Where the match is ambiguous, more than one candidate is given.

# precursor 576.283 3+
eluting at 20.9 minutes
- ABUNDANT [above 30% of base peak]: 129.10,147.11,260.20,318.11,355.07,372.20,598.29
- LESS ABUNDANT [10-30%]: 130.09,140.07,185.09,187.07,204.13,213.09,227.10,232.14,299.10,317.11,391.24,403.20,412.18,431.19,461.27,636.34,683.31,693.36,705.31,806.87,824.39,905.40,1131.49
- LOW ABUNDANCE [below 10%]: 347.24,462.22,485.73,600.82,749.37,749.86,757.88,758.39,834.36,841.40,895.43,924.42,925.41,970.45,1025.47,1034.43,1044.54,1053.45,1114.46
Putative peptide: [Gln->pyro-Glu]-QTENARPSGEKENVGK (prob. 99%)
Molecular formula: C70H115N23O28 | Theoretical neutral mass: 1725.8282 Da | Bonds covered: 9 of 15 | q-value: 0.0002 | Source protein: LIM domain and actin-binding protein 1 (Lima1, Q9ERG0) | Residues: 634-649
Interpreted peaks: {"y1 +K": 147.11, "y2 +G": 204.13, "y11++": 600.82, "y12++ +A": 636.34, "y13++ +N": 693.36, "y14++ +E": 757.88, "b2 +[Gln->pyro-Glu]-QT": 213.09, "b6": 683.31, "b9 +PSG": 924.42, "b10 +E": 1053.45, "y1-H2O": 129.10, "y1-NH3": 130.09, "y14-NH3++": 749.37, "a2": 185.09, "a10": 1025.47, "y14++ 13C": 758.39, "b9 13C": 925.41}

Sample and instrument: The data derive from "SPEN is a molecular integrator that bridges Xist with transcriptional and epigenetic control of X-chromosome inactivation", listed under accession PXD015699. Species: Mus musculus. Recorded for this sample: material: nuclear extract; extract: GFP-trap immunoprecipitate. The digesting enzyme was trypsin. Precursors were fragmented using HCD; instrument: Q Exactive HF-X.